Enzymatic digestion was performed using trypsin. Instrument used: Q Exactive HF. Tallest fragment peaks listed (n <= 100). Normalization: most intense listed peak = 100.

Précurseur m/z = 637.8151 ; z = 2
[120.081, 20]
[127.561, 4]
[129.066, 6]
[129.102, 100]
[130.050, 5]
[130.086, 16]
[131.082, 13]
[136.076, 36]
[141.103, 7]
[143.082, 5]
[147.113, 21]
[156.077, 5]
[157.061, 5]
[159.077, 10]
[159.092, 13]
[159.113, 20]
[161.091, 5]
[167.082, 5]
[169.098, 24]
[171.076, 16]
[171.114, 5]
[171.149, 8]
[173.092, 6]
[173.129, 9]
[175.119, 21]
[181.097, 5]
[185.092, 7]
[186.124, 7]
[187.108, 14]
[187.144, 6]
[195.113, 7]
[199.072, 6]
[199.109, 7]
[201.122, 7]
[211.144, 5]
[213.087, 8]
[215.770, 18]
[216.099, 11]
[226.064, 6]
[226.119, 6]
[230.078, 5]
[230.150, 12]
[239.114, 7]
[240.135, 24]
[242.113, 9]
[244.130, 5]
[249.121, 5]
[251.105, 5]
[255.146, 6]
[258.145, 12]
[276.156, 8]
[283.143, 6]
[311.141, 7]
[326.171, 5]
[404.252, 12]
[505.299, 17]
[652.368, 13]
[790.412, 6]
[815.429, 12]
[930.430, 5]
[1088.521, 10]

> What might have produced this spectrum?
VSASDYFTKEK - secure, 99%

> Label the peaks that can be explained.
{"F immonium": 120.081, "y1-H2O": 129.102, "y1-NH3": 130.086, "Y immonium": 136.076, "y1": 147.113, "a2": 159.113, "b2-H2O": 169.098, "b2": 187.108, "a3": 230.150, "b3-H2O": 240.135, "b3": 258.145, "y2": 276.156, "y3": 404.252, "y4": 505.299, "y5": 652.368, "y6": 815.429, "y9": 1088.521}